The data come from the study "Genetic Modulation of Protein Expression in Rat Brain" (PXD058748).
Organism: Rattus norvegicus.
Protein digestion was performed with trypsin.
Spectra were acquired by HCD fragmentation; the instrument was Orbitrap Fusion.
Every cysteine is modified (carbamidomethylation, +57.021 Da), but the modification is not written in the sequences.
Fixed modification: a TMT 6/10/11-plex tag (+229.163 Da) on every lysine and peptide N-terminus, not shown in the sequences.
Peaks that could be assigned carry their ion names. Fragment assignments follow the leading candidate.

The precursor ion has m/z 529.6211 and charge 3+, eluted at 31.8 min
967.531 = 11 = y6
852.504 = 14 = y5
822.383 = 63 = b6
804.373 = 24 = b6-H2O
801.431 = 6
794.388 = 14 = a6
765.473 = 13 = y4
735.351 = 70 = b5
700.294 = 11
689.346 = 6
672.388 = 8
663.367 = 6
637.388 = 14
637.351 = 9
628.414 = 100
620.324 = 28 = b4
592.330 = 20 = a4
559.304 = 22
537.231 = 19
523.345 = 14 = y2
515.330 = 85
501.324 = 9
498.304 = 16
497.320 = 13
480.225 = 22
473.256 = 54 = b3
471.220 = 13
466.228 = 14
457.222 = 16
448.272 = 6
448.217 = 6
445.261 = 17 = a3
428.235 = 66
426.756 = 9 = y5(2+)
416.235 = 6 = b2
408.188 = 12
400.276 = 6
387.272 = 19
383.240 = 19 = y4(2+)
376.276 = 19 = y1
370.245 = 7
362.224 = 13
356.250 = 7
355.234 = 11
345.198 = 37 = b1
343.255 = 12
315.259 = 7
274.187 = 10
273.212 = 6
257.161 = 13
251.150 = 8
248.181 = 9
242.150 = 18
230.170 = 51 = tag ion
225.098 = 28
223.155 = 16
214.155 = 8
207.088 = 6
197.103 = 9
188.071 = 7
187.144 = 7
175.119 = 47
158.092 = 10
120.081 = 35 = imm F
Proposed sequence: DAGFDSEIFK (confidence 99%)
Precursor error: +1.3 ppm
Intensity explained: 40%
Bonds covered: 8 of 9
Source protein: Myomesin-3 (Myom3, D4A228)
Residues: 254-263
Taxon: Rattus norvegicus
Order taken from the database: E7-I8